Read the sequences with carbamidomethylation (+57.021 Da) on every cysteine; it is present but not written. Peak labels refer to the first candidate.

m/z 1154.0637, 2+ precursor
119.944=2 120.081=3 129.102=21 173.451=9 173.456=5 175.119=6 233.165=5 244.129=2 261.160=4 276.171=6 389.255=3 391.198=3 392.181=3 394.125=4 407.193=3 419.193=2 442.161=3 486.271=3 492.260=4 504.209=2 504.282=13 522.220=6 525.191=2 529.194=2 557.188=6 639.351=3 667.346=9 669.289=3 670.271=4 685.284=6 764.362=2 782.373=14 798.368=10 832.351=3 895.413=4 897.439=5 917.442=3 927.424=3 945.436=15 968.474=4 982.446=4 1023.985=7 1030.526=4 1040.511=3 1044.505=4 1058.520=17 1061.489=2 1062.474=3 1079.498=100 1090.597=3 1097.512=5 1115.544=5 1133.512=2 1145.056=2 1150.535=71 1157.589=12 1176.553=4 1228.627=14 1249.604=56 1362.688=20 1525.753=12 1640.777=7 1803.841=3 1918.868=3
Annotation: 120.081 (F immonium); 175.119 (y1); 233.165 (a2); 244.129 (int KD); 261.160 (b2); 276.171 (int FK); 389.255 (b3); 391.198 (int FKD); 392.181 (int DYI); 394.125 (int DYD); 407.193 (int KDY); 442.161 (int YDY); 486.271 (b4-H2O); 492.260 (y4); 504.282 (b4); 522.220 (int KDYD); 557.188 (int DYDY); 639.351 (a5); 667.346 (b5); 764.362 (b6-H2O); 782.373 (b6); 895.413 (y8); 917.442 (a7); 927.424 (b7-H2O); 945.436 (b7); 982.446 (y9); 1023.985 (y18++); 1030.526 (a8); 1040.511 (b8-H2O); 1058.520 (b8); 1061.489 (y10-H2O); 1062.474 (y10-NH3); 1079.498 (y10); 1097.512 (y19++); 1133.512 (y11-NH3); 1145.056 (p-H2O++); 1150.535 (y11); 1157.589 (b9); 1228.627 (b10); 1249.604 (y12); 1362.688 (y13); 1525.753 (y14); 1640.777 (y15); 1803.841 (y16); 1918.868 (y17)
First choice: IFKDYDYIVAPSGSCVSMVR [0.99]
PTMs: only the fixed ones; Elemental formula: C103H159N25O31S2; Theoretical neutral mass: 2306.1075 Da; Matched intensity: 83%; Bond coverage: 14 of 19; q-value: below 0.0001; Neutral mass: 2306.113 Da; Stretches of unproven order: G13-V16, S17-V19

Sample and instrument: Species listed for the study: Sulfurospirillum multivorans and Sulfurospirillum cavolei NBRC 109482. Conditions of this sample: material: cells; extract: crude extract, short SDS gel cleanup. Protease used: trypsin. The instrument was Orbitrap Fusion, and the fragmentation method was HCD.